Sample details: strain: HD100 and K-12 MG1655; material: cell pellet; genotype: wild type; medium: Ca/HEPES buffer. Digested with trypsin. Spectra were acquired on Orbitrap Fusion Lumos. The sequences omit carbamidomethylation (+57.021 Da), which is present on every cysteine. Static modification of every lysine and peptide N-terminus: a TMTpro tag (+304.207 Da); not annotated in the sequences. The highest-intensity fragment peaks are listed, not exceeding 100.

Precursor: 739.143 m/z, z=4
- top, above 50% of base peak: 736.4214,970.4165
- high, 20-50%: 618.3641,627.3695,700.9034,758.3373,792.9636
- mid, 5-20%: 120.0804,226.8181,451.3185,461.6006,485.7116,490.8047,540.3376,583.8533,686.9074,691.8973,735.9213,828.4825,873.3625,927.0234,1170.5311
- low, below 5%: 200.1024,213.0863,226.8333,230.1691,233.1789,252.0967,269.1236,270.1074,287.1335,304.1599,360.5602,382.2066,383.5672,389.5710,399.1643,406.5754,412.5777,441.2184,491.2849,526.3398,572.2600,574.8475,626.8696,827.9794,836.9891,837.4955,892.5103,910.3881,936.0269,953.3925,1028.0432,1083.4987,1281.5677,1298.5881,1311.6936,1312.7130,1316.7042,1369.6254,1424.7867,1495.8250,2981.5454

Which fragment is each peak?
y2 +ER = 304.16, y3 +H = 441.22, y4 +M = 572.26, y5 +W = 758.34, y6 +D = 873.36, y7 +P = 970.42, y7²⁺ = 485.71, y8 +I = 1083.50, y9 +S = 1170.53, y10 +Q = 1298.59, y11 +A = 1369.63, b3²⁺ +EKN = 490.80, b4²⁺ +V = 540.34, b5²⁺ +S = 583.85, b6²⁺ +S = 627.37, b7²⁺ +F = 700.90, b8²⁺ +A = 736.42, b9²⁺ +I = 792.96, b10²⁺ +A = 828.48, b11²⁺ +Q = 892.51, b12²⁺ +S = 936.03, y2-NH3 = 287.13, y7-NH3 = 953.39, y10-NH3 = 1281.57, b5-H2O²⁺ = 574.85, b6-H2O²⁺ = 618.36, b7-H2O²⁺ = 691.90, b12-H2O²⁺ = 927.02, internal AQ = 200.10, internal PD = 213.09, internal PDW = 399.16, imm. F = 120.08

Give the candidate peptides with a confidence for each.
{"EKNVSSFAIAQSIPDWMHER": 0.98}

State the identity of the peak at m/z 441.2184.
The ion observed at m/z 441.2184 is y3. It represents the last 3 residues (HER), charge 1+.

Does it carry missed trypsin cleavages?
1 in total, after K2.